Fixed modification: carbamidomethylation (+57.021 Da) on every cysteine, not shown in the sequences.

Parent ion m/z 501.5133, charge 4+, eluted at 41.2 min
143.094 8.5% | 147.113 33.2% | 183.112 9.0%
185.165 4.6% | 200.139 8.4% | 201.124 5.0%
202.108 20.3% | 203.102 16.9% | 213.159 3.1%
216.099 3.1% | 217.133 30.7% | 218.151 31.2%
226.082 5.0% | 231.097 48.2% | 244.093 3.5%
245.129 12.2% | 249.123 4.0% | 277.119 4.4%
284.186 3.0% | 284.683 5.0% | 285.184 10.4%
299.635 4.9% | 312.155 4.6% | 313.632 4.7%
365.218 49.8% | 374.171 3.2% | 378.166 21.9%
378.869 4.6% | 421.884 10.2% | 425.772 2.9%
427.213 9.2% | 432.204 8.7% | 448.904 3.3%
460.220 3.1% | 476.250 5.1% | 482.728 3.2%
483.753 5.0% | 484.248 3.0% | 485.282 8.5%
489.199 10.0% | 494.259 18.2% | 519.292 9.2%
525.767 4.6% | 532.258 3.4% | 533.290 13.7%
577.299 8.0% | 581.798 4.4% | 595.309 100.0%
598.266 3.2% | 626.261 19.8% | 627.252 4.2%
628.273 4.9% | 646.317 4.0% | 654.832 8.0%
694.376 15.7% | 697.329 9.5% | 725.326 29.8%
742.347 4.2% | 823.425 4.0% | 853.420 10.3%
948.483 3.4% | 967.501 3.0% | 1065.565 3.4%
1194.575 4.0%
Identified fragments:
147.113	y1+
218.151	y2+
365.218	y3+
183.112	y3++
494.259	y4+
595.309	y5+
694.376	y6+
823.425	y7+
245.129	b2+
374.171	b3+
489.199	b4+
626.261	b5+
313.632	b5++
725.326	b6+
853.420	b7+
427.213	b7++
483.753	b8++
1065.565	b9+
533.290	b9++
654.832	b11++
200.139	y2-H2O+
201.124	y2-NH3+
476.250	y4-H2O+
577.299	y5-H2O+
581.798	b10-NH3++
646.317	b11-NH3++
217.133	a2+
697.329	a6+
185.165	int. LV-CO
203.102	int. TE-CO
213.159	int. LV
216.099	int. NE-CO
226.082	int. NE-H2O
231.097	int. TE
244.093	int. NE
249.123	int. FE-CO
277.119	int. FE
378.166	int. TEF
Putative IDs:
- PFEDHVKLVNEVTEFAK at M+1 | probable
Calculated mass: 2001.0207 Da | Intensity explained: 80% | Cleavages seen: 15 of 16 | Organism: Homo sapiens

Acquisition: Material from Homo sapiens was analysed. The sample: strain: primary adipose-derived stem cells; medium: StemPro E8 serum- and albumin-free medium; time: 24 h preconditioning; method: nanoUPLC C18 reversed phase, Q Exactive Plus, positive mode, label-free. Peptides were fragmented with HCD.